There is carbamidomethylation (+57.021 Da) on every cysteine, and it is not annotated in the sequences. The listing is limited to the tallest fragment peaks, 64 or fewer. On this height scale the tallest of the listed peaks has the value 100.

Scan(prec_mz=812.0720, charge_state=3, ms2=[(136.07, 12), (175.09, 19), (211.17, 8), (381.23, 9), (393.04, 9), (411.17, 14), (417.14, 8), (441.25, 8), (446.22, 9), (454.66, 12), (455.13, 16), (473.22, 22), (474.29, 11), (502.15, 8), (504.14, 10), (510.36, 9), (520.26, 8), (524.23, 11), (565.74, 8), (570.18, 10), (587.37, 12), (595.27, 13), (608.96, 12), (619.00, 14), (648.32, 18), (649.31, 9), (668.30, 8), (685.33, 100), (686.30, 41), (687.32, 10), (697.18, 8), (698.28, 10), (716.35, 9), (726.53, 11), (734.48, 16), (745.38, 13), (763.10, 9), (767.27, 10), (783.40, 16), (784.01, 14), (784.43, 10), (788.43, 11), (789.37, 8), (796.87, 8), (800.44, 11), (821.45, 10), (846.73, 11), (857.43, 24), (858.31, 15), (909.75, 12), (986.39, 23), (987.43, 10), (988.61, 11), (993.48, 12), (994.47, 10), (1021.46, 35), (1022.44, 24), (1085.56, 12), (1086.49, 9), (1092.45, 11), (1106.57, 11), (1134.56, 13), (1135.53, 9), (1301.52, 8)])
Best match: DRQTFYPLLGGTVEGDPDNALR (99%)
Modifications: none
Mass error: +0.7 ppm
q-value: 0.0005
Organism: Trichodesmium erythraeum
Measured neutral mass: 2433.194 Da
Ion assignments: 136.07 = immonium Y | 175.09 = y1 | 454.66 = b7++ | 473.22 = y4 | 648.32 = b5 | 649.31 = b5 M+1 | 668.30 = y6-NH3 | 685.33 = y6 | 686.30 = y6 M+1 | 783.40 = a6 or y7-NH3 | 800.44 = y7 | 857.43 = y8 | 858.31 = y8 M+1 | 986.39 = y9 | 987.43 = y9 M+1 | 993.48 = a8 | 1021.46 = b8 | 1022.44 = b8 M+1 | 1085.56 = y10 | 1086.49 = y10 M+1 | 1106.57 = a9 | 1134.56 = b9 | 1135.53 = b9 M+1

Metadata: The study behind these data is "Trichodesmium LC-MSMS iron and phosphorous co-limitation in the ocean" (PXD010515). Sample source (organism): Trichodesmium erythraeum IMS101. Sample details: strain: IMS101. Proteins were digested with trypsin. Source instrument: Orbitrap Fusion. Fragment m/z values are accurate only to about 0.5.